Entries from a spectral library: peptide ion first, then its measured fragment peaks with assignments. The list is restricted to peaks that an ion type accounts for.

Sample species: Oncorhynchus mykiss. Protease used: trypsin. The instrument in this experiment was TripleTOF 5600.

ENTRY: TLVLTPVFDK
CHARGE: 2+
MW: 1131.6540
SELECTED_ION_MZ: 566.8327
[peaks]
[605.325,60] (y5)
[706.374,80] (y6)
[819.477,100] (y7)
[871.543,59] (b8)
[918.538,79] (y8)
$$$$
Chance of being right: 0.99

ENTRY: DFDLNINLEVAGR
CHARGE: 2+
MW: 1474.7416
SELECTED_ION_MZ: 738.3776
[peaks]
[235.109,51] (a2)
[378.133,50] (b3)
[531.290,52] (y5)
[644.379,58] (y6)
[758.418,66] (y7)
[871.492,92] (y8)
[985.558,100] (y9)
[1057.511,33] (b9-NH3)
[1213.684,58] (y11)
$$$$
Chance of being right: 0.99

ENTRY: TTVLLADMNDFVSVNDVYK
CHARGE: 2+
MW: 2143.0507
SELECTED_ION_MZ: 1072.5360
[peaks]
[201.124,14] (TV internal)
[203.104,13] (b2)
[213.161,18] (VL internal)
[227.173,13] (LL internal)
[230.078,23] (ND internal)
[247.142,7] (FV internal)
[284.161,100] (b3-H2O)
[301.153,18] (SVN internal)
[302.171,44] (b3)
[310.176,31] (y2)
[314.208,14] (TVL internal)
[329.148,20] (VND internal)
[361.120,9] (DMN internal)
[387.259,20] (a4)
[397.244,20] (b4-H2O)
[409.247,18] (y3)
[415.252,37] (b4)
[510.336,7] (b5-H2O)
[524.268,22] (y4)
[638.317,53] (y5)
[714.399,9] (b7)
[737.392,18] (y6)
[824.407,65] (y7)
[827.417,5] (b8-H2O)
[923.495,25] (y8)
[1070.572,28] (y9)
[1074.533,9] (b10)
[1185.576,31] (y10)
[1299.601,24] (y11)
[1430.657,31] (y12)
$$$$
Chance of being right: 0.99